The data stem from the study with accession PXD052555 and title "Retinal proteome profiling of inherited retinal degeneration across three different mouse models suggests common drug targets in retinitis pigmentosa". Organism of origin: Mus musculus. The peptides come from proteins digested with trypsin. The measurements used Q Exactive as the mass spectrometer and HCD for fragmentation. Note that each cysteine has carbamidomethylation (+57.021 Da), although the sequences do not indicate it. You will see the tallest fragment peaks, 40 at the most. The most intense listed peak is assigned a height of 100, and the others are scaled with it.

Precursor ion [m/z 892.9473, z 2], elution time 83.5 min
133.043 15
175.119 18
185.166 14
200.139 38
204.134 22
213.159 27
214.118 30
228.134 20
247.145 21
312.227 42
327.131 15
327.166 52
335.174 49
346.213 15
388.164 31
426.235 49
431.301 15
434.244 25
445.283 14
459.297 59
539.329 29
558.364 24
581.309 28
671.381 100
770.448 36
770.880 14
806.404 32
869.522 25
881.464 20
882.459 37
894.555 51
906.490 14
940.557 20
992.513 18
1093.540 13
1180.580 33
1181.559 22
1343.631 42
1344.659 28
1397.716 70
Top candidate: NICPNDMAVVPITANR
How sure: fairly confident, 90%
Mods: only the fixed ones; Elemental formula: C74H125N23O24S2; Intensity explained: 32%; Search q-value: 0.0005; Protein match: Prolactin-inducible protein homolog (Pip, P02816); Protein positions: 121-136; Measured neutral mass: 1783.880 Da
Ion assignments:
175.12,y_1
671.38,y_6
770.45,y_7
869.52,y_8
940.56,y_9
1397.72,y_13
228.13,b_2
388.16,b_3
200.14,a_2
327.13,PND internal
133.04,imm(C(cam))